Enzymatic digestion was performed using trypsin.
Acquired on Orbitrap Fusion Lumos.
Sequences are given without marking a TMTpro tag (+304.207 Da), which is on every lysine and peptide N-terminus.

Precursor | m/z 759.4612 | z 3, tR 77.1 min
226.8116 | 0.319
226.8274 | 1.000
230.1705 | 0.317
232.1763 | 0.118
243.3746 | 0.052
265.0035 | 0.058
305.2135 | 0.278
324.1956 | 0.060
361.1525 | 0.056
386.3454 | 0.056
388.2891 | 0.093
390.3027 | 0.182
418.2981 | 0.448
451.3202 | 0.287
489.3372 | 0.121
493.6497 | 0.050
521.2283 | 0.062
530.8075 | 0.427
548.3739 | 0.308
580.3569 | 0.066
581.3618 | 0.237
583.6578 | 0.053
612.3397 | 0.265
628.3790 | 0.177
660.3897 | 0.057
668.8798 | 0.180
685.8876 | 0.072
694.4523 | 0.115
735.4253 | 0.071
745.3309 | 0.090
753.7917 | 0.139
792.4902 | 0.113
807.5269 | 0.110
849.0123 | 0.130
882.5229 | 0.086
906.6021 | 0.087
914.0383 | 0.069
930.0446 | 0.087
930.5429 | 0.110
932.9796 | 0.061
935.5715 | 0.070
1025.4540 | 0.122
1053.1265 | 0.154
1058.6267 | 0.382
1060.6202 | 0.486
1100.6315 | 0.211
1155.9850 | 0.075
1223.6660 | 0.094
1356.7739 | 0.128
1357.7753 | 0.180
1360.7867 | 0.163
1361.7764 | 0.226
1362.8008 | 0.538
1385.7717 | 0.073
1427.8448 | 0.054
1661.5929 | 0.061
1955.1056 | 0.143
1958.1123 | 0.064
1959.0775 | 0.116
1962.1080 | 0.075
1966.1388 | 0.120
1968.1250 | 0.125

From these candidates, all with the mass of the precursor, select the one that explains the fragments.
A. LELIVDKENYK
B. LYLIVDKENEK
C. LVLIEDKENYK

Option B. Tally of matched b and y ions: 3 for A, 12 for B and 3 for C.

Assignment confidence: almost certain, 99%
Fragment annotation: 451.3202 is y1, 580.3569 is y2, 628.3790 is y5++, 685.8876 is y6++, 735.4253 is y7++, 930.0446 is y10++, 418.2981 is b1, 581.3618 is b2, 694.4523 is b3, 807.5269 is b4, 906.6021 is b5, 849.0123 is b9++, 390.3027 is a1, 753.7917 is precursor-NH3+++, 305.2135 is intact tag, 930.5429 is y10++ M+1